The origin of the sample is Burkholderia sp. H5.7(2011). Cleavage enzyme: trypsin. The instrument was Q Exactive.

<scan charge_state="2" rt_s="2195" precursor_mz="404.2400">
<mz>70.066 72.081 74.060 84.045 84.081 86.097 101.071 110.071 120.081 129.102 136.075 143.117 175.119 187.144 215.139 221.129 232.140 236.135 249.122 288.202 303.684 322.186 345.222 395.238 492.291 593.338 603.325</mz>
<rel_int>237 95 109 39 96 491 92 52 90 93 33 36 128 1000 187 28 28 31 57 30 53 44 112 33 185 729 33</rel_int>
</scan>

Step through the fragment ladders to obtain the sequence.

With m/z 404.2400 and charge 2+, the precursor has a neutral mass of 806.465 Da.

y-ion series, C-terminus onward, starting at 19.018 (water plus a proton):
y1 175.119: +156.101 = R
y2 232.140: +57.021 = G
y3 345.222: +113.082 = L/I
y4 492.291: +147.069 = F
y5 593.338: +101.047 = T
Step from the last y ion to MH+: 214.13 = maybe L/I + T; order not shown

Combined: [gap 214.13]TFLGR. These steps give only the mass of each gap. L stands for leucine or isoleucine, which have the same mass.

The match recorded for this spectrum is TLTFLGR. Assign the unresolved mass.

Gap 214.13 -> TL (214.132)
Its calculated mass is 806.465 Da, and the precursor gives 806.465.

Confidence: 99%
Peak labels: a2 = 187.144, y5 = 593.338, Imm-L/I = 86.097, b2 = 215.139, y4 = 492.291, y1 = 175.119, y3 = 345.222, a1 = 74.060, Imm-F = 120.081, int. TF = 249.122, prec-H2O 2+ = 395.238, int. TF-CO = 221.129, y2 = 232.140